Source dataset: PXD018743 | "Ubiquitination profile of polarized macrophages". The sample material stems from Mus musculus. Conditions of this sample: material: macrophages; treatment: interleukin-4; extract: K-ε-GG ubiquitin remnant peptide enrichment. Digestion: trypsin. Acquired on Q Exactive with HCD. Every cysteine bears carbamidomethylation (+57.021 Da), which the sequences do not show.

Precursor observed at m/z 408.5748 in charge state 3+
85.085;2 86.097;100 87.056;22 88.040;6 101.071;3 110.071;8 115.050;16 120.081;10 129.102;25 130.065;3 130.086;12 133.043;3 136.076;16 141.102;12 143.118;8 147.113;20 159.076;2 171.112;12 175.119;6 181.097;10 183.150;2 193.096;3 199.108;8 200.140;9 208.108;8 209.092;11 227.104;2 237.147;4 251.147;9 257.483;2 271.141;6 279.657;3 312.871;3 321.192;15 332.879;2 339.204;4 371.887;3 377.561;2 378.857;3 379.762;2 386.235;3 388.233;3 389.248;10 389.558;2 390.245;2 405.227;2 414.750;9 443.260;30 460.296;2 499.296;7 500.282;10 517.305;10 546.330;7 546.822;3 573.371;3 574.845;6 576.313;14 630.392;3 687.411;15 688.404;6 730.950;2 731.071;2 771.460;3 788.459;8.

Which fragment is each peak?
y1 +K 147.113
y2 +K(gg) 389.248
y3 +Q 517.305
y4 +L 630.392
y5 +G 687.411
y6 +T 788.459
y7²⁺ +P 443.260
b3 +QPL 339.204
y1-H2O 129.102
y1-NH3 130.086
y3-H2O 499.296
y3-NH3 500.282
b2-H2O 208.108
b2-NH3 209.092
b3-H2O 321.192
b6-H2O 576.313
a1 101.071
internal-GL-CO 143.118
internal-TG 159.076
internal-GL 171.112
internal-PT-H2O 181.097
internal-PT 199.108
L/I immonium 86.097

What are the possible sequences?
QPLPTGLQK(gg)K (99%)

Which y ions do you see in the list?
y1, y2, y3, y4, y5, y6 and y7.

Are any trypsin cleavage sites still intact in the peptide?
Count: 0.

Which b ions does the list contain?
b3.